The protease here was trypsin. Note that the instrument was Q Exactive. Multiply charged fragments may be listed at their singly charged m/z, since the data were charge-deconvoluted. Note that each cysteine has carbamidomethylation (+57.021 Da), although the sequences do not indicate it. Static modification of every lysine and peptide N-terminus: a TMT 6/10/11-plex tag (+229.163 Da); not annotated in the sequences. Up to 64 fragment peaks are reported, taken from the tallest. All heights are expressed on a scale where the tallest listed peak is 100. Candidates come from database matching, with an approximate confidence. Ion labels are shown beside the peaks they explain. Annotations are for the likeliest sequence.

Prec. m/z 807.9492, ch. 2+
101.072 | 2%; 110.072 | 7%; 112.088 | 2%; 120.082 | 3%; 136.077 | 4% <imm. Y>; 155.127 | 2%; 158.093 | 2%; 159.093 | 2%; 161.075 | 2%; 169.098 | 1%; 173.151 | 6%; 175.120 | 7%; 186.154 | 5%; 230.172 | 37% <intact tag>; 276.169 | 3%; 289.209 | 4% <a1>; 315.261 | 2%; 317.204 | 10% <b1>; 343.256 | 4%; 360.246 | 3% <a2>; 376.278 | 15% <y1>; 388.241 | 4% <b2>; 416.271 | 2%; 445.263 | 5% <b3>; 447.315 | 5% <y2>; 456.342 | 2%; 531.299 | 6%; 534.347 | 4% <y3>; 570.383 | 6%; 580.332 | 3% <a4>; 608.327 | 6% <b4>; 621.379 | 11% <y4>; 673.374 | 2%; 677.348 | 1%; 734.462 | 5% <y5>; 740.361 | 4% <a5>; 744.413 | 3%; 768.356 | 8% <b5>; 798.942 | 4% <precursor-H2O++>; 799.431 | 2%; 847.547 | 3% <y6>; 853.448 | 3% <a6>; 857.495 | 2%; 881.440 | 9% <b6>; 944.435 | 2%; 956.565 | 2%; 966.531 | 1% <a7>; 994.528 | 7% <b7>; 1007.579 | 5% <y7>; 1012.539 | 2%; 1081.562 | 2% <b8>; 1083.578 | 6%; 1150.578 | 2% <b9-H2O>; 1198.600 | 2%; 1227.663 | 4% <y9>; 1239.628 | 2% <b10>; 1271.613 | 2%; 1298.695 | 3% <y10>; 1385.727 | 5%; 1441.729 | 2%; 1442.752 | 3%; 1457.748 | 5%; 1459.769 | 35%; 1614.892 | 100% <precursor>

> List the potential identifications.
SAGYCLISSAK [almost certain]

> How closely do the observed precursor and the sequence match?
Theory gives m/z 807.9499; the error is then -0.9 ppm.

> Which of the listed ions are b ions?
b1, b2, b3, b4, b5, b6, b7, b8 and b10.